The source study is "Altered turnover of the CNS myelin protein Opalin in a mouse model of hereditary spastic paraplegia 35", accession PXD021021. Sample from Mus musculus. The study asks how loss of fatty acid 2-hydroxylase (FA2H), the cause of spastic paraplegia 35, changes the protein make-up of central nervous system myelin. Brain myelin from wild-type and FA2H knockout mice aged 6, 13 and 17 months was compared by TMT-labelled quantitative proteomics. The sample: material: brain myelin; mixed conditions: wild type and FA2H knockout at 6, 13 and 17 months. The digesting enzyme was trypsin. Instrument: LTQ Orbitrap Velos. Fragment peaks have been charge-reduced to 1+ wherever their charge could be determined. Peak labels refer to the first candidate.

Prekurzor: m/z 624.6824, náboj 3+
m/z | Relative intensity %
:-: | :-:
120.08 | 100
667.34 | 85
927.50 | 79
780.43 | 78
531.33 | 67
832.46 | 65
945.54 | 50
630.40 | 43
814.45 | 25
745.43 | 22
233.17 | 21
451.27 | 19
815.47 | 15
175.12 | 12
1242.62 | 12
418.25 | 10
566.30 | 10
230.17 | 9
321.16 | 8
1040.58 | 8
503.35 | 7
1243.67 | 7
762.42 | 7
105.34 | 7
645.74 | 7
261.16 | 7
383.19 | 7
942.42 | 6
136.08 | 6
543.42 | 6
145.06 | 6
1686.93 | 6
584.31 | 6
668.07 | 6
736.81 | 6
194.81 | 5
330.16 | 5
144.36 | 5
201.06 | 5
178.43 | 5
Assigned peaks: [(120.08, "Imm-F"), (136.08, "Imm-Y"), (175.12, "y(1)"), (230.17, "intact tag"), (321.16, "y(2)-NH3"), (418.25, "b(2)"), (451.27, "y(3)"), (503.35, "a(3)"), (531.33, "b(3)"), (566.30, "y(4)"), (630.40, "b(4)"), (667.34, "y(5)"), (745.43, "b(5)"), (762.42, "y(6)-H2O"), (780.43, "y(6)"), (814.45, "b(6)-H2O"), (832.46, "b(6)"), (927.50, "y(7)"), (945.54, "b(7)"), (1040.58, "y(8)"), (1242.62, "y(10)")]
Peptide: [TMT6plex]-STLVN[Deamidated]SLFLTDLYR
Probability correct: 0.99
Could also be: nothing close
Monoisotopic mass: 1871.0243 Da; Bond coverage: 11 of 13; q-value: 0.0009; Protein match: Septin-4 (Septin4, P28661); Position in protein: 158-171; Taxon: Mus musculus; Observed mass: 1871.025 Da